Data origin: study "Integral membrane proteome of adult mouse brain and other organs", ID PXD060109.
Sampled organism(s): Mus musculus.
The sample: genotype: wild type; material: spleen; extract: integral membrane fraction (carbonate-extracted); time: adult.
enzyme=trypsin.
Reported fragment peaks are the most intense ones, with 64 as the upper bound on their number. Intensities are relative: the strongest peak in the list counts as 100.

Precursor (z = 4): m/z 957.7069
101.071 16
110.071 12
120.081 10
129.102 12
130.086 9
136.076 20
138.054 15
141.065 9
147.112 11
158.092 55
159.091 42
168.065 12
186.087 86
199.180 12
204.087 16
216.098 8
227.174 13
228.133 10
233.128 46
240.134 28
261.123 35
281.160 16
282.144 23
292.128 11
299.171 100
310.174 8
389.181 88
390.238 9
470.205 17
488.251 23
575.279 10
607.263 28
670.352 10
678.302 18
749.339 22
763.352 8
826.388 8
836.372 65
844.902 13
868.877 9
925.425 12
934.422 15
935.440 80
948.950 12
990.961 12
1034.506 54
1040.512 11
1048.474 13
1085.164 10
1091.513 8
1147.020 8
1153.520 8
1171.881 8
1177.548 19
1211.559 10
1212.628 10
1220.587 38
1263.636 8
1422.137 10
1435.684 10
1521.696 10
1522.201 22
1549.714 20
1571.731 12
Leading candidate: NALPYQVSLNSGYHFC(+57.02)GGSLINSQWVVSAAHC(+57.02)YK, 90%
Molecular formula: C171H251N47O50S2
Theoretical neutral mass: 3826.7984 Da
Error: +0.0 ppm
Matched intensity: 77%
Bond coverage: 15 of 33
Source protein: trypsin (Prss3b, Q9CPN9)
Location: 34-67
Taxon: Mus musculus
Observed mass: 3826.798 Da
Fragment assignments: 101.071 imm. Q, 110.071 imm. H, 120.081 imm. F, 129.102 y1-H2O+, 130.086 y1-NH3+, 136.076 imm. Y, 147.112 y1+, 158.092 a2+, 159.091 imm. W, 186.087 b2+, 199.180 LI-CO internal, 216.098 SQ internal, 227.174 LI internal, 228.133 QV internal, 233.128 PY-CO internal, 261.123 PY internal, 281.160 b3-H2O+, 282.144 b3-NH3+, 292.128 YQ internal, 299.171 b3+, 310.174 y2+, 389.181 PYQ internal, 470.205 y3+, 488.251 PYQV internal, 575.279 PYQVS internal, 607.263 y4+, 678.302 y5+, 749.339 y6+, 836.372 y7+, 935.440 y8+, 1034.506 y9+, 1220.587 y10+, 1435.684 y12+, 1521.696 y27++, 1522.201 y27++ M+1, 1549.714 y13+